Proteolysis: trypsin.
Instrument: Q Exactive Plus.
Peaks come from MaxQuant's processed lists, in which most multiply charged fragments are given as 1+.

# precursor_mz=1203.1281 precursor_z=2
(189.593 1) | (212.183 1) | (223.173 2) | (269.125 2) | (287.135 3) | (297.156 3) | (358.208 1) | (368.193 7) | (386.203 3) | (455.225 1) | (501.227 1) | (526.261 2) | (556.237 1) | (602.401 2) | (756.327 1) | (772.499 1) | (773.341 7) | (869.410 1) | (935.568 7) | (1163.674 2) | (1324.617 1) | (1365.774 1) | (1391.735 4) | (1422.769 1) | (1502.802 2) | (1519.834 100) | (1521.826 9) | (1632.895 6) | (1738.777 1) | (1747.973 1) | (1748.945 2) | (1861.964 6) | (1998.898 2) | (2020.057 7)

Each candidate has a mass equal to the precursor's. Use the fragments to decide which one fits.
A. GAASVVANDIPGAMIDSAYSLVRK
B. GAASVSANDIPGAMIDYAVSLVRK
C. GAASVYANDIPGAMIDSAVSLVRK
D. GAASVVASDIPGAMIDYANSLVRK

Chosen: B (GAASVSANDIPGAMIDYAVSLVRK).

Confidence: high
Annotation:
b4-H2O	269.13
b4	287.14
a5	358.21
b5-H2O	368.19
b5	386.20
b6-H2O	455.23
b7-H2O	526.26
y5	602.40
b9-NH3	756.33
y7	772.50
b9	773.34
b10-NH3	869.41
y8	935.57
y10	1163.67
y12	1365.77
y13	1422.77
y14-NH3	1502.80
y14	1519.83
y15	1632.90
y16	1747.97
y17	1861.96
y19	2020.06